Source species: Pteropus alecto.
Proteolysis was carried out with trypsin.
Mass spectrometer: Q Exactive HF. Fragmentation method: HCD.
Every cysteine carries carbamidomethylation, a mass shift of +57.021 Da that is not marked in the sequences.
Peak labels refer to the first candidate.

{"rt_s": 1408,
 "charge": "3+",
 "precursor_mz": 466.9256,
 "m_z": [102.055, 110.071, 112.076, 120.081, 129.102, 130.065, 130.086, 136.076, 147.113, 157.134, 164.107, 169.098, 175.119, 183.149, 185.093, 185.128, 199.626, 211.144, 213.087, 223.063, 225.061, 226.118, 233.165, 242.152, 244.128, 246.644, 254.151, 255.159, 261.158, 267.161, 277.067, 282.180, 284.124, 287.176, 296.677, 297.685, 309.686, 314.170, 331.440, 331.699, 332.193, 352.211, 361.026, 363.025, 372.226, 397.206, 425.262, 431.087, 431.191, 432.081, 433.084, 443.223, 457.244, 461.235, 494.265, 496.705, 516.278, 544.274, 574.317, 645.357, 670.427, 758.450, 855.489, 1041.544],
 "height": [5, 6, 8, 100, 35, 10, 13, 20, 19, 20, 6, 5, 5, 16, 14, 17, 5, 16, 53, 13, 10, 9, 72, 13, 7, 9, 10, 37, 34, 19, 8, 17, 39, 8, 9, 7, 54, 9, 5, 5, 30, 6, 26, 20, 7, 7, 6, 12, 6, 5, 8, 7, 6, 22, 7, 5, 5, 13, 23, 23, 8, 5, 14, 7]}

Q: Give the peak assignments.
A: 147.113 (y1), 332.193 (y3), 461.235 (y4), 574.317 (y5), 645.357 (y6), 758.450 (y7), 855.489 (y8), 1041.544 (y10), 261.158 (b2), 544.274 (b5), 129.102 (y1-H2O), 130.086 (y1-NH3), 244.128 (y2-NH3), 443.223 (y4-H2O), 233.165 (a2), 516.278 (a5), 282.180 (int. APL), 284.124 (int. PDA), 314.170 (int. ALE), 397.206 (int. DAPL), 431.191 (int. FPDA), 102.055 (imm. E), 120.081 (imm. F)

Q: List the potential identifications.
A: LFPDAPLALEANK
Reliability: 99%